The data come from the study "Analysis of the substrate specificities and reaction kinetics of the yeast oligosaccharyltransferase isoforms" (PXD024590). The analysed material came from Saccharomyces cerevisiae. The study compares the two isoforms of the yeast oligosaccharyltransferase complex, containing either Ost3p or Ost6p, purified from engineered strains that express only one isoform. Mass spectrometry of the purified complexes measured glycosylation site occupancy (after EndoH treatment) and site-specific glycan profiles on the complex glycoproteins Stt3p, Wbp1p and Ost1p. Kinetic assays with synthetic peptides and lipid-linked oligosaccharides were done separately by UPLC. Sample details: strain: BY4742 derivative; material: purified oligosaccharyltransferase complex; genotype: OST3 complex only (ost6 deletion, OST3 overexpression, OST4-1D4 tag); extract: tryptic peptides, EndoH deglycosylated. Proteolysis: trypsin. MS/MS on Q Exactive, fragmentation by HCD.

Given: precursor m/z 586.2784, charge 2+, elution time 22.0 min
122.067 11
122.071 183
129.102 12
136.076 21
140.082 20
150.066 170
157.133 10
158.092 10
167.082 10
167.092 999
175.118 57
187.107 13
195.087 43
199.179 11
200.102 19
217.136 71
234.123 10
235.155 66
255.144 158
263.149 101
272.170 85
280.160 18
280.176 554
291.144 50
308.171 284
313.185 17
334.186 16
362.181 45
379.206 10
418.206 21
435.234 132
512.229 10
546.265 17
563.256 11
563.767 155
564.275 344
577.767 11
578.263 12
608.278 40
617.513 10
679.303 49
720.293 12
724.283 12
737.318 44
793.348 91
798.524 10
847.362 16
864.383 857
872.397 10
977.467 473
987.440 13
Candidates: {"H[Carbamidomethyl]LANDEYPR": 0.55, "[Carbamidomethyl]-HLANDEYPR": 0.35}
Localization is not certain.
Protein: Dolichyl-diphosphooligosaccharide--protein glycosyltransferase subunit WBP1 (WBP1, P33767) | Location: 377-385 | Measured neutral mass: 1170.542 Da
Peak annotations (top candidate): 136.076 [Y immonium] | 158.092 [y1-NH3] | 167.092 [a1] | 175.118 [y1] | 255.144 [y2-NH3] | 272.170 [y2] | 280.176 [a2] | 308.171 [b2] | 379.206 [b3] | 418.206 [y3-NH3] | 435.234 [y3] | 546.265 [y4-H2O] | 564.275 [y4] | 577.767 [precursor-NH3++] | 578.263 [precursor-NH3++ M+1] | 608.278 [b5] | 679.303 [y5] | 720.293 [b6-NH3] | 737.318 [b6] | 793.348 [y6] | 847.362 [y7-NH3] | 864.383 [y7] | 977.467 [y8]